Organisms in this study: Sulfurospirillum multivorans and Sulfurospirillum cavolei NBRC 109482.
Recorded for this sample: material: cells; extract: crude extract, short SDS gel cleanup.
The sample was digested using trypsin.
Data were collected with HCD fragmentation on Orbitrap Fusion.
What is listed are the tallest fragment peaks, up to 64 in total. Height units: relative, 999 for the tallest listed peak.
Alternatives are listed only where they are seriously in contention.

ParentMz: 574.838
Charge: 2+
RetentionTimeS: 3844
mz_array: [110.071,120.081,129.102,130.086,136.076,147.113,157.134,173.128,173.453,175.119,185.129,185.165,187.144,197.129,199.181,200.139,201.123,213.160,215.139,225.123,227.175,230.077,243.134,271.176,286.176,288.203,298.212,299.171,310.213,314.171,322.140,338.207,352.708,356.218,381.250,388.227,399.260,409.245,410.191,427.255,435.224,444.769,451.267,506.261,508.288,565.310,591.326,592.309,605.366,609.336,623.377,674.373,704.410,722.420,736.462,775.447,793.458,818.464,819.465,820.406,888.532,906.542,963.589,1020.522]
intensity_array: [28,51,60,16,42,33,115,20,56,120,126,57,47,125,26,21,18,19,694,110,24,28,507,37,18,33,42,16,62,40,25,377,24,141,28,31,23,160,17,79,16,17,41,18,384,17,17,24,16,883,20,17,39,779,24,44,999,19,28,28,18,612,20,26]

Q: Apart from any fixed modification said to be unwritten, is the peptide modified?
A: None to report.

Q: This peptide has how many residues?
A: Peptide length = 10 residues.

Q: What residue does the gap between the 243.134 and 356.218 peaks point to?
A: The residue matching the gap of 113.084 is leucine or isoleucine (L/I), residue mass 113.084.

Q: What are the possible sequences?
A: ELLALTGYIR (0.99)

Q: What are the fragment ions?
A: 175.119 y_1 +R; 288.203 y_2 +I; 451.267 y_3 +Y; 508.288 y_4 +G; 609.336 y_5 +T; 722.420 y_6 +L; 793.458 y_7 +A; 906.542 y_8 +L; 243.134 b_2 +EL; 356.218 b_3 +L; 427.255 b_4 +A; 271.176 y_2-NH3; 591.326 y_5-H2O; 592.309 y_5-NH3; 704.410 y_6-H2O; 352.708 y_6-H2O^2+; 775.447 y_7-H2O; 388.227 y_7-H2O^2+; 888.532 y_8-H2O; 444.769 y_8-H2O^2+; 225.123 b_2-H2O; 338.207 b_3-H2O; 409.245 b_4-H2O; 623.377 b_6-H2O; 215.139 a_2; 399.260 a_4; 157.134 int LA-CO; 185.129 int LA; 199.181 int LL-CO; 227.175 int LL; 286.176 int ALT; 298.212 int LLA; 322.140 int TGY; 435.224 int LTGY; 136.076 immonium Y

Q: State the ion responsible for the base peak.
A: mz=793.458; ion=y_7; description=the last 7 residues (ALTGYIR), charge 1+

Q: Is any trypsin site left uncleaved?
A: The peptide contains none.

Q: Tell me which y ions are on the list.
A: y1, y2, y3, y4, y5, y6, y7 and y8.

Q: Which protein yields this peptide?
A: Cys-tRNA(Pro)/Cys-tRNA(Cys) deacylase (SMUL_1139, A0AA86DZF2, Sulfurospirillum multivorans), residues 92 to 101.